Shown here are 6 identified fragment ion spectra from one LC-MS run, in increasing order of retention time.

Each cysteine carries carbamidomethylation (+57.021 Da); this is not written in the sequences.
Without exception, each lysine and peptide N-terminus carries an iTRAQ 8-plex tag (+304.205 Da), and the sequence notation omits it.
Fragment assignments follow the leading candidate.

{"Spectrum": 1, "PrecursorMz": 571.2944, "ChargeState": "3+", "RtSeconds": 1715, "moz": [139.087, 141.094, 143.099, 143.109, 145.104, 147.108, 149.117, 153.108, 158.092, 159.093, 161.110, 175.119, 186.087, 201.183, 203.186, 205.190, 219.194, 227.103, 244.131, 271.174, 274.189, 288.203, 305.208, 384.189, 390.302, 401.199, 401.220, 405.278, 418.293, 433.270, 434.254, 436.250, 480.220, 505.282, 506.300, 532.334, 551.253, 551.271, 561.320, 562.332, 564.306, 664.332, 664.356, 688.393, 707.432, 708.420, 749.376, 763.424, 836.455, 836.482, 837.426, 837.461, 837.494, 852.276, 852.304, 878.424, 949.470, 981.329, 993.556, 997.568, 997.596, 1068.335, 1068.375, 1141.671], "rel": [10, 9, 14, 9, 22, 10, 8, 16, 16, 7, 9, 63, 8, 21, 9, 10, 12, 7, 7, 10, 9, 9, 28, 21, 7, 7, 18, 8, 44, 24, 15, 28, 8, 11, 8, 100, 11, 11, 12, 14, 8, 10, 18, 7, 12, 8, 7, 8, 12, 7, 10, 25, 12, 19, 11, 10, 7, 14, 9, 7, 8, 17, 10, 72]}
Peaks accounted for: y1 at 175.119, y4 at 480.220, y5 at 551.253, y6 at 664.356, y7 at 763.424, b1 at 436.250, b2 at 564.306, b4 at 749.376, b5 at 878.424, b6 at 949.470, y1-NH3 at 158.092, cleaved tag at 305.208
Leading candidate: MQGQEAVLAMSSR
Reliability: 99%
Mods: only the fixed ones; Precursor mass error: -5.0 ppm; Explained intensity: 21%; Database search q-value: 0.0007; Order not shown by the fragments: G3-Q4, M10-S12

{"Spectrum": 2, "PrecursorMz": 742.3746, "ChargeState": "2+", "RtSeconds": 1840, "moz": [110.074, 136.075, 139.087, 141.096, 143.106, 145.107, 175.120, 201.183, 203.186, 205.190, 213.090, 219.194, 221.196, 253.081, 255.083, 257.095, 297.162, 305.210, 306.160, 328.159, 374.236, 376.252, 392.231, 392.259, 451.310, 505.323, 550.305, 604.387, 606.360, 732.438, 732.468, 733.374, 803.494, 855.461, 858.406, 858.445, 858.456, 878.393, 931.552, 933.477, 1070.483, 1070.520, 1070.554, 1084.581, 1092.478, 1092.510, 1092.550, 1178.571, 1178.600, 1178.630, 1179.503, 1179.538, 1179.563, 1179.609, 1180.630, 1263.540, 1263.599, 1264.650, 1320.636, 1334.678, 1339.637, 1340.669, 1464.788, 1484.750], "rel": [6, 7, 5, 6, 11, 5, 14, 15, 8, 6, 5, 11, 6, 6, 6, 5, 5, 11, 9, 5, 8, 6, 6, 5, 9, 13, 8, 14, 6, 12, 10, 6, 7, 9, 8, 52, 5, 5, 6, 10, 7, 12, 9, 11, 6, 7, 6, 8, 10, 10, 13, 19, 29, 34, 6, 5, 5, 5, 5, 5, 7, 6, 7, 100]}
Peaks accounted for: y1 at 175.120, y2 at 306.160, y6 at 878.393, y8 at 1092.510, b7 at 1178.600, prec-H2O++ at 733.374
Leading candidate: STLWQEEMR
Reliability: 90%
Mods: only the fixed ones; Precursor mass error: -6.5 ppm; Explained intensity: 7%; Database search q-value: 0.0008; Order not shown by the fragments: T2-L3, W4-E7

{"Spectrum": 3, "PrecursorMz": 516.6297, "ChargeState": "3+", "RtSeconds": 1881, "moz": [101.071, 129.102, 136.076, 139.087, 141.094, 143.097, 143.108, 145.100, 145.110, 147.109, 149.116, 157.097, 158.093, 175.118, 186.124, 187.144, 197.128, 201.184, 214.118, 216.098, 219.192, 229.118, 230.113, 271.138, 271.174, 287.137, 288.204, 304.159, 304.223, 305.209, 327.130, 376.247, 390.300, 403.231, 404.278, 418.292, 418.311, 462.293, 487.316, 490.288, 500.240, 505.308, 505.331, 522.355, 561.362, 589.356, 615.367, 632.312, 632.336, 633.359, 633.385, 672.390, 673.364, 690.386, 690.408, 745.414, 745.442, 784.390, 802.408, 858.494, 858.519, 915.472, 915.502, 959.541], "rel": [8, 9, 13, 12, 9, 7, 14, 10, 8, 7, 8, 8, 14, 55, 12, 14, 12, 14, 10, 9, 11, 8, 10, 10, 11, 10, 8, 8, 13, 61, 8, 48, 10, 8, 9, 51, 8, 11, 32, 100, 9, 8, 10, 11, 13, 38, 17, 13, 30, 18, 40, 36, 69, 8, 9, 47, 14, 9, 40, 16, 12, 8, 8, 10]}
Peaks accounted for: y1 at 175.118, y2 at 304.159, y3 at 403.231, y6 at 673.364, y7 at 802.408, y8 at 915.502, b1 at 418.292, b2 at 505.331, b3 at 633.385, y1-NH3 at 158.093, y2-NH3 at 287.137, y4-NH3 at 500.240, y7-H2O at 784.390, b2-H2O at 487.316, b3-H2O at 615.367, b5-NH3 at 858.494, a1 at 390.300, GVN internal at 271.138, Q immonium at 101.071
Leading candidate: LSQLEGVNVER
Reliability: 90%
Mods: only the fixed ones; Precursor mass error: +3.3 ppm; Explained intensity: 36%; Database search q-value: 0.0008; Order not shown by the fragments: G6-N8

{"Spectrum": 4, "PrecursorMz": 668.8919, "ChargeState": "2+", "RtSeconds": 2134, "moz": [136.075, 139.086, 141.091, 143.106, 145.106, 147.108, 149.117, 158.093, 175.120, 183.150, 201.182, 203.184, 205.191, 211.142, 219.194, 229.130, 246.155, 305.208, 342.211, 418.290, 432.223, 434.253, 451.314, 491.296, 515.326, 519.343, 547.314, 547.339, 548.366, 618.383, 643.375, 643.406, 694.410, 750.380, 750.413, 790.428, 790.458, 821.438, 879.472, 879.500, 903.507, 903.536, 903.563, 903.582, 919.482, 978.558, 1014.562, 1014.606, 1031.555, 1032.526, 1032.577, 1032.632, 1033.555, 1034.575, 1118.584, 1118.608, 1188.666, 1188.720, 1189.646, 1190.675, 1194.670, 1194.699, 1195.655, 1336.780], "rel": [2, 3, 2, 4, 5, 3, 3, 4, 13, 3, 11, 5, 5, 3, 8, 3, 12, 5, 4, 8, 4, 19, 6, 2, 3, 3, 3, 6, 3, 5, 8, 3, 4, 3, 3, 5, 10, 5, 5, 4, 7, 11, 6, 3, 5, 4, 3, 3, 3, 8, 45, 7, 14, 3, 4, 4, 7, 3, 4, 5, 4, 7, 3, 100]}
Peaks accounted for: y1 at 175.120, y2 at 246.155, y5 at 515.326, y8 at 790.458, y9 at 903.536, b1 at 434.253, b2 at 547.339, b3 at 694.410, b6 at 879.500, b7 at 978.558, y1-NH3 at 158.093, y2-NH3 at 229.130, y3-NH3 at 342.211, a2 at 519.343
Leading candidate: ELFGAGVLAR
Reliability: 99%
Mods: only the fixed ones; Precursor mass error: -9.3 ppm; Explained intensity: 21%; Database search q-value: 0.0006; Order not shown by the fragments: G4-A5

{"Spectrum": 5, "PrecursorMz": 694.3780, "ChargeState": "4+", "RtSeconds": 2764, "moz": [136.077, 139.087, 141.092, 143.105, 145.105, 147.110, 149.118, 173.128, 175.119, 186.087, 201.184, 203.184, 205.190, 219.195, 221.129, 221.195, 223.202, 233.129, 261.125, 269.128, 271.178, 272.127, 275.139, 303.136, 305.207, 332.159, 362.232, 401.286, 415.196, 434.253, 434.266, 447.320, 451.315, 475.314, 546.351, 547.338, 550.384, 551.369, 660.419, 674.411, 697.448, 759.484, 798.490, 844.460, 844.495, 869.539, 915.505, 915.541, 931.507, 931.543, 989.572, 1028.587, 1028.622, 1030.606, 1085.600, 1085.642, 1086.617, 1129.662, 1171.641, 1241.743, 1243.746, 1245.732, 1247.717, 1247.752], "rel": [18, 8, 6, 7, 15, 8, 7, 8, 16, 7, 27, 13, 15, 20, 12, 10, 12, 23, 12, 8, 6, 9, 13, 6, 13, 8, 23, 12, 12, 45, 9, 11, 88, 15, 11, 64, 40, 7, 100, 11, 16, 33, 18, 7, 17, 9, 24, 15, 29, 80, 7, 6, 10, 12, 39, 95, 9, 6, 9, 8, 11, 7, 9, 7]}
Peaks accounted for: y1 at 451.315, y2 at 550.384, y3 at 697.448, y4 at 798.490, y5 at 869.539, y7 at 1129.662, y12++ at 844.460, b1 at 434.253, b2 at 547.338, b3 at 660.419, b4 at 759.484, b6 at 931.543, b7 at 1030.606, GQ internal at 186.087, PYA internal at 332.159, Y immonium at 136.077
Leading candidate: EILVGDVGQTVDDPYATFVK
Reliability: 99%
Mods: only the fixed ones; Precursor mass error: -6.1 ppm; Explained intensity: 45%; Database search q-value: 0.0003; Order not shown by the fragments: G5-D6, Q9-D13, P14-Y15

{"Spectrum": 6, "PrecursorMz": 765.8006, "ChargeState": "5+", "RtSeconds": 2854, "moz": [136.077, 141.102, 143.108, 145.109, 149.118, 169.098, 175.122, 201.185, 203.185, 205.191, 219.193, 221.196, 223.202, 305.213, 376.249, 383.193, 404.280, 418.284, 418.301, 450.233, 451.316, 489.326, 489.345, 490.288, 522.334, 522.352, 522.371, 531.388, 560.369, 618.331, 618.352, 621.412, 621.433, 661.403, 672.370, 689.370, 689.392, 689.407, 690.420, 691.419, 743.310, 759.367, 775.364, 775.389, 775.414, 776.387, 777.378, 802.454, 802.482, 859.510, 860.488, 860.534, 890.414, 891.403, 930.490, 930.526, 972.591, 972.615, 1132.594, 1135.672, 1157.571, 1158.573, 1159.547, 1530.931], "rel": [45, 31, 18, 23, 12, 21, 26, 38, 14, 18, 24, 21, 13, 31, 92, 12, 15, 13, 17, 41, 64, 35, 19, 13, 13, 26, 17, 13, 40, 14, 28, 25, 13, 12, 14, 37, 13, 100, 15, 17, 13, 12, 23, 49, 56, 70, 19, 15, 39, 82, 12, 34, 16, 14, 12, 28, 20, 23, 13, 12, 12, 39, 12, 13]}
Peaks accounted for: y1 at 451.316, y2 at 522.352, y3 at 621.433, y5++ at 418.284, y7++ at 489.326, b1 at 376.249, b2 at 490.288, b3 at 618.352, b4 at 689.392, b5 at 802.482, b6 at 930.526, b8 at 1132.594, b4-NH3 at 672.370, cleaved tag at 305.213
Leading candidate: ANQAIQMACQSLGEPGCTQAQVLSAATIVAK
Reliability: 90%
Mods: only the fixed ones; Precursor mass error: -4.7 ppm; Explained intensity: 25%; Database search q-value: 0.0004; Order not shown by the fragments: M7-A8, C9-S24, T27-I28

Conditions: The sample comes from Felis catus. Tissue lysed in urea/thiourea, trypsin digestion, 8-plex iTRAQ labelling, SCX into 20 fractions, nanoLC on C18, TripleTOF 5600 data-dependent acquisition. Experimental condition: time: 7 days post-infection. The peptides result from digestion with trypsin. Spectra from TripleTOF 5600.